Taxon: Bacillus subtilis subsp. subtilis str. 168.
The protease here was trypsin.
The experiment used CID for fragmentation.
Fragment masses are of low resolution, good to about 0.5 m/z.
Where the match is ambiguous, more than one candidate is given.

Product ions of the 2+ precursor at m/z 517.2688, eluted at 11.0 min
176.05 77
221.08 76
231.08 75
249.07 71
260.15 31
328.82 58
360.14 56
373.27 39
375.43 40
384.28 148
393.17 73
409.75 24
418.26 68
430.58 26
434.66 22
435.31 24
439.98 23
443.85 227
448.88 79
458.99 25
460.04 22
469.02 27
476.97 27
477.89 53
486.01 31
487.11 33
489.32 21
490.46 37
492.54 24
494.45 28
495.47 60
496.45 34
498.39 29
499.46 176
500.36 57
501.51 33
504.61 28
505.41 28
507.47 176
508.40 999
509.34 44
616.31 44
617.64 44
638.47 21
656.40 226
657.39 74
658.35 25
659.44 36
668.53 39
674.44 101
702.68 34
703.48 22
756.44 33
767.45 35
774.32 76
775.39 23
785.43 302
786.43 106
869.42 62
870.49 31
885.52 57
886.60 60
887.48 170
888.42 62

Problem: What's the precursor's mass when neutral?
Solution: From (m/z − 1.00728) × 2 we get 1032.523 Da.

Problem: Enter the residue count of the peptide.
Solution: The peptide is 9 residues long.

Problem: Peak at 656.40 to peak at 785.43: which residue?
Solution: The distance between the peaks is 129.03, which fits the residue mass of glutamate (E), 129.04.

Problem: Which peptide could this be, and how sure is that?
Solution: FTEHTSAIK - confident, 99%

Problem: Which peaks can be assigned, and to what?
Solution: 508.40 is precursor-H2O++; 785.43 is y7+; 443.85 is y8++; 656.40 is y6+; 887.48 is b8+; 384.28 is y7-H2O++; 786.43 is y7+ isotope; 221.08 is a2+; 774.32 is b7+; 231.08 is b2-H2O+; 657.39 is y6+ isotope; 249.07 is b2+; 418.26 is y4+; 888.42 is b8+ isotope; 360.14 is b3-H2O+; 616.31 is b5+; 767.45 is y7-H2O+; 756.44 is b7-H2O+; 775.39 is b7+ isotope

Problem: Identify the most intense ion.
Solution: It is precursor-H2O++ at m/z 508.40: the whole peptide after loss of water.